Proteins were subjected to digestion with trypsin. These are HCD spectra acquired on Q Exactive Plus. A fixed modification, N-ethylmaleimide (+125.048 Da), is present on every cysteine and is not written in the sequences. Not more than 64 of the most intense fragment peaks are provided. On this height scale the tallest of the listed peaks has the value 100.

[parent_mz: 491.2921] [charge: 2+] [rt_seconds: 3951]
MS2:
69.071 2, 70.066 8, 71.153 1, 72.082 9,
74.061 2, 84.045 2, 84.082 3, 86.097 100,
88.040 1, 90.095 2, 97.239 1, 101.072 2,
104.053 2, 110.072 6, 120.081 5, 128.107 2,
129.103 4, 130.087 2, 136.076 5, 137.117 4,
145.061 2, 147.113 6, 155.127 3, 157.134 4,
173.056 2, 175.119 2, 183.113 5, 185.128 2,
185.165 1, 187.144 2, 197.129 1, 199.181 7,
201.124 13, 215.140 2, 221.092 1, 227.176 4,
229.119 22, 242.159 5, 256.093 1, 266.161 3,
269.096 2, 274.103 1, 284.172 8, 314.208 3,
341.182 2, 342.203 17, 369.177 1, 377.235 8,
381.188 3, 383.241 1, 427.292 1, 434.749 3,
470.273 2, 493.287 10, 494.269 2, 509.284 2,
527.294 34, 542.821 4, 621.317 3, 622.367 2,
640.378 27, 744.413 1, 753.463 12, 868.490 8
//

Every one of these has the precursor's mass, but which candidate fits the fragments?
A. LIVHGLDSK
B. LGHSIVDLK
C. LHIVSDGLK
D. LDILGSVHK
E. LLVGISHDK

Choice D, LDILGSVHK.

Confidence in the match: very strong
Ion assignments:
y1: 147.113
y2: 284.172
y3: 383.241
y4: 470.273
y5: 527.294
y6: 640.378
y7: 753.463
y7++: 377.235
y8: 868.490
y8++: 434.749
b2: 229.119
b3: 342.203
y1-H2O: 129.103
y1-NH3: 130.087
y2-H2O: 266.161
y5-H2O: 509.284
y6-H2O: 622.367
a2: 201.124
a3: 314.208
GS internal: 145.061
IL-CO internal: 199.181
IL internal: 227.176
GSVH internal: 381.188
imm. V: 72.082
imm. K-NH3: 84.082
imm. L/I: 86.097
imm. D: 88.040
imm. H: 110.072